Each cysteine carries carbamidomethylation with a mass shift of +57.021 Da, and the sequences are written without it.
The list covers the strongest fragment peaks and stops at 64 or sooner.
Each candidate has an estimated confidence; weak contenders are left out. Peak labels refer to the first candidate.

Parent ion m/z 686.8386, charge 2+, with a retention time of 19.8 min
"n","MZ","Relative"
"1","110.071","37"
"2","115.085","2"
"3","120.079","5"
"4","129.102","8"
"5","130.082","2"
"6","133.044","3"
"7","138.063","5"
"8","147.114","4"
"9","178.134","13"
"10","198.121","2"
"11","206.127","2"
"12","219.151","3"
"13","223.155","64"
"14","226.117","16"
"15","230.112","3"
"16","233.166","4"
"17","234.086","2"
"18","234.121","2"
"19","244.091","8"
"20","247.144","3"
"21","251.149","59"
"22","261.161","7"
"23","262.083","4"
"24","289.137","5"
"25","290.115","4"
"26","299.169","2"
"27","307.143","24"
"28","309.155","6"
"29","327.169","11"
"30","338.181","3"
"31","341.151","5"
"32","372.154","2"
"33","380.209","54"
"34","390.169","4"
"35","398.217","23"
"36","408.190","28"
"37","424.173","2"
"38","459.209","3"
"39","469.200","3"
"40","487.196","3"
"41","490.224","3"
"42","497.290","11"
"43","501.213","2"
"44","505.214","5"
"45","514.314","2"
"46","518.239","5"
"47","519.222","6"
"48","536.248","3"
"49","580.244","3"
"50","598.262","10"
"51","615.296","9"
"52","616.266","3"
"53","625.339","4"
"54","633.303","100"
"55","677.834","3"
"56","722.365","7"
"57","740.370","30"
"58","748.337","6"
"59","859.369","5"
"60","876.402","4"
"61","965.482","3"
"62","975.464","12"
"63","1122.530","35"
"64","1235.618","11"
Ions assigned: 147.114 [y1], 307.143 [y2], 408.190 [y3], 536.248 [y4], 633.303 [y5], 748.337 [y6], 876.402 [y7], 975.464 [y8], 1122.530 [y9], 1235.618 [y10], 251.149 [b2], 398.217 [b3], 497.290 [b4], 625.339 [b5], 740.370 [b6], 965.482 [b8], 129.102 [y1-H2O], 290.115 [y2-NH3], 518.239 [y4-H2O], 519.222 [y4-NH3], 615.296 [y5-H2O], 616.266 [y5-NH3], 859.369 [y7-NH3], 380.209 [b3-H2O], 722.365 [b6-H2O], 223.155 [a2], 677.834 [p-H2O++], 219.151 [internal FV-CO], 226.117 [internal PQ], 230.112 [internal QT], 233.166 [internal LF-CO], 244.091 [internal QD], 247.144 [internal FV], 261.161 [internal LF], 262.083 [internal TC], 487.196 [internal PQTC], 110.071 [immonium H], 120.079 [immonium F], 133.044 [immonium C(cam)]
ID: HLFVQDPQTCK
Confidence in the match: 99%
Modifications: only the fixed ones | Calculated monoisotopic mass: 1371.6605 Da | Mass error: +1.5 ppm

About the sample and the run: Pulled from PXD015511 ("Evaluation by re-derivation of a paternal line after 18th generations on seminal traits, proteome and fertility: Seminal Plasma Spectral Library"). The analysed material came from Oryctolagus cuniculus. Sample details: strain: paternal line R; material: seminal plasma; extract: 1D SDS-PAGE gel slices, in-gel trypsin digest. The digesting enzyme was trypsin. The peptides were measured on TripleTOF 5600.